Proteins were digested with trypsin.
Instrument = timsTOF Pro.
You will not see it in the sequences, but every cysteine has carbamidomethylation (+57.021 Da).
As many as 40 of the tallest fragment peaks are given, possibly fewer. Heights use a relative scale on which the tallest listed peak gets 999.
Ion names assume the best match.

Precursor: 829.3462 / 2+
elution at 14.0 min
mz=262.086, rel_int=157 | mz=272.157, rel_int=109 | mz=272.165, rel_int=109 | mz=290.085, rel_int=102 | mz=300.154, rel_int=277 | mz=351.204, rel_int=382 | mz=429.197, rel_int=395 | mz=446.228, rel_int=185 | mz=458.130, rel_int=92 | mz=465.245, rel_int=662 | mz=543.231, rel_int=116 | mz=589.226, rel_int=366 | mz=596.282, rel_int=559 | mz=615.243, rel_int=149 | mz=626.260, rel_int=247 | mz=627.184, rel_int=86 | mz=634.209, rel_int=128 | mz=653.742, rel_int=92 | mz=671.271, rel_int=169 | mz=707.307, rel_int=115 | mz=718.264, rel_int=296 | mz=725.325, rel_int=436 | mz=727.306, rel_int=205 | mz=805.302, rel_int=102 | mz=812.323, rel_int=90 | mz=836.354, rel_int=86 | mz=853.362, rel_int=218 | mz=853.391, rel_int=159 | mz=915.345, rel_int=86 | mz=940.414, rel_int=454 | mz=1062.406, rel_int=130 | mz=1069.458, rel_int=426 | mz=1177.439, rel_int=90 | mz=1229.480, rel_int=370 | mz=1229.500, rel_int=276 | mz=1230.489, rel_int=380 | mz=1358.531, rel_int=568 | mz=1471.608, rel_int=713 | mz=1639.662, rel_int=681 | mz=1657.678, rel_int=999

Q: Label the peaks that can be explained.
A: 351.204 y3 | 465.245 y4 | 596.282 y5 | 725.325 y6 | 853.391 y7 | 940.414 y8 | 1069.458 y9 | 1229.500 y10 | 615.243 y10++ | 1358.531 y11 | 1471.608 y12 | 300.154 b3 | 429.197 b4 | 589.226 b5 | 718.264 b6 | 805.302 b7 | 1062.406 b9 | 707.307 y6-H2O | 836.354 y7-NH3 | 727.306 y12-H2O++ | 915.345 b8-H2O | 272.157 a3 | 1657.678 p

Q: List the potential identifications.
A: DAIECESQEMNFGK
Reliability: confident
Could also be: none close

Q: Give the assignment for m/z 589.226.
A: You are looking at b5 at m/z 589.226, which corresponds to the first 5 residues (DAIEC), charge 1+.

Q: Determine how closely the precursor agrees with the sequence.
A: Using the theoretical m/z of 829.3453, one obtains an error of +1.1 ppm.

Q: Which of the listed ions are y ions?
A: y3, y4, y5, y6, y7, y8, y9, y10, y11 and y12.

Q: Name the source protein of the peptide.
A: Nuclear polyadenylated RNA-binding protein 3 (NAB3, P38996), residues 379 to 392.